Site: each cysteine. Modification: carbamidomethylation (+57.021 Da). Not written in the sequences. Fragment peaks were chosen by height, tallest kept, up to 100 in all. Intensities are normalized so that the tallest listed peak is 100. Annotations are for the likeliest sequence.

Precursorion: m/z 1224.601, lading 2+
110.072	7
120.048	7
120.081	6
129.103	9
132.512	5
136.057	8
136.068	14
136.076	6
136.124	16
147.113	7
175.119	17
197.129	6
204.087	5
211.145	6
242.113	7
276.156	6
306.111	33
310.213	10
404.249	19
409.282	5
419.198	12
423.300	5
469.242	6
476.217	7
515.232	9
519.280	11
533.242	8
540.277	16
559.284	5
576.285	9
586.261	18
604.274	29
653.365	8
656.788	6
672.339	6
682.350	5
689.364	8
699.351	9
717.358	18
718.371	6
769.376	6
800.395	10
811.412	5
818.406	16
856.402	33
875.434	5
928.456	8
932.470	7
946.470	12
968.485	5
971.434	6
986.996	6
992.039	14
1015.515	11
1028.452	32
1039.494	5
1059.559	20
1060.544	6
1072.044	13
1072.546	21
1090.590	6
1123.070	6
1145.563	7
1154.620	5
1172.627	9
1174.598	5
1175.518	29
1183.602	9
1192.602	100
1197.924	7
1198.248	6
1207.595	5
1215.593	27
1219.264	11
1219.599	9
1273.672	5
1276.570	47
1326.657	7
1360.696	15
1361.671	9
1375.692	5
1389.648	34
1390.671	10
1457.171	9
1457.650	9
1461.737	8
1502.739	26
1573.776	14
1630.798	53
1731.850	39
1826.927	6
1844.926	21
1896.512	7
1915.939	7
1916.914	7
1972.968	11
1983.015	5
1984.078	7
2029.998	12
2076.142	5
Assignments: 147.113 (y1+), 276.156 (y2+), 404.249 (y3+), 519.280 (y4+), 682.350 (y5+), 769.376 (y6+), 856.402 (y7+), 971.434 (y8+), 1028.452 (y9+), 1175.518 (y10+), 1276.570 (y11+), 1389.648 (y12+), 1502.739 (y13+), 1573.776 (y14+), 1630.798 (y15+), 1731.850 (y16+), 1844.926 (y17+), 1915.939 (y18+), 1972.968 (y19+), 986.996 (y19++), 2029.998 (y20+), 1015.515 (y20++), 1072.044 (y21++), 1145.563 (y22++), 306.111 (b3+), 419.198 (b4+), 476.217 (b5+), 533.242 (b6+), 604.274 (b7+), 717.358 (b8+), 818.406 (b9+), 875.434 (b10+), 946.470 (b11+), 1059.559 (b12+), 1172.627 (b13+), 1273.672 (b14+), 129.103 (y1-H2O+), 1826.927 (y17-H2O+), 242.113 (b3-CH4SO+), 469.242 (b6-CH4SO+), 515.232 (b6-H2O+), 540.277 (b7-CH4SO+), 586.261 (b7-H2O+), 653.365 (b8-CH4SO+), 699.351 (b8-H2O+), 800.395 (b9-H2O+), 928.456 (b11-H2O+), 1154.620 (b13-H2O+), 576.285 (a7+), 689.364 (a8+), 1192.602 (precursor-CH4SO++), 1215.593 (precursor-H2O++), 120.081 (Imm-F), 136.076 (Imm-Y), 1072.546 (y21++ iso1)
Candidates:
#1 SAM[+15.9949]LGGALTGALLTFGDSSYDKEK - near certain
Molecular formula: C106H170N26O38S
Residues the ladder does not order: S1-A2

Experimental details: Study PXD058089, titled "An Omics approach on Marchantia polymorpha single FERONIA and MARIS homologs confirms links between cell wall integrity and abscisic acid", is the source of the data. Source species: Marchantia polymorpha. Sample details: run type: fraction series; material: thallus with rhizoids; pooled conditions: Tak-1, Tak-2, Mpfer-1, Mpmri-1; extract: strong cation exchange fractionation; fraction: SCX fraction 8. The sample was digested using trypsin. Acquired on Q Exactive Plus with HCD.